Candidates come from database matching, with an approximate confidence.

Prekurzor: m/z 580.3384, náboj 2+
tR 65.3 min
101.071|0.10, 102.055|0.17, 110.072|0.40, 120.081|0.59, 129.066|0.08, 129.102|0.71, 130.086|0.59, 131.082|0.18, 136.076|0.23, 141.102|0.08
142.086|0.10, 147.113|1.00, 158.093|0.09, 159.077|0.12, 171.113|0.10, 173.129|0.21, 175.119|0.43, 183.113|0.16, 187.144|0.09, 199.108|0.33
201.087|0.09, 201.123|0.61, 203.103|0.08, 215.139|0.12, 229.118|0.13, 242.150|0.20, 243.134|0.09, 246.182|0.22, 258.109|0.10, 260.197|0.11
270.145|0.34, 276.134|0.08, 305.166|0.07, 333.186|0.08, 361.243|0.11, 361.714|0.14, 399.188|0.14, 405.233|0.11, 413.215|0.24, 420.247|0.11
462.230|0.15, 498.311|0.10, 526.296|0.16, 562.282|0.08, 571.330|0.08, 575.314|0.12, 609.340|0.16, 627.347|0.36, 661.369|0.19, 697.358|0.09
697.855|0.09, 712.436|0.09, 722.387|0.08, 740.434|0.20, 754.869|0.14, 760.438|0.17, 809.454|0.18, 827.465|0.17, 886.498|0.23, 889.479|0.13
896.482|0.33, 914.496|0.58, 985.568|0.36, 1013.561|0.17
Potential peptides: {"[Formyl]-RIDITLSSVK": "low, 55%"}
What each peak is: y1 147.113 | y1-H2O 129.102 | y1-NH3 130.086 | b8 914.496 | b5 627.347 | a9 985.568 | b8-H2O 896.482 | b3 413.215 | a8 886.498 | y2 246.182 | b6 740.434 | b7-H2O 809.454 | b7 827.465 | b9 1013.561 | b5-H2O 609.340 | b4 526.296 | b6-H2O²⁺ 361.714 | y4 420.247 | b7-H2O²⁺ 405.233 | a6 712.436 | prec-H2O²⁺ 571.330

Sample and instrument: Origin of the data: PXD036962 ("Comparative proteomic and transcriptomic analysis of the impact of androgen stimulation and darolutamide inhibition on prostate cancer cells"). Sample: Homo sapiens. Conditions of this sample: strain: VCaP; material: prostate cancer cell line. Digested with trypsin. The mass spectrometer used was Q Exactive Plus, with HCD as the fragmentation method.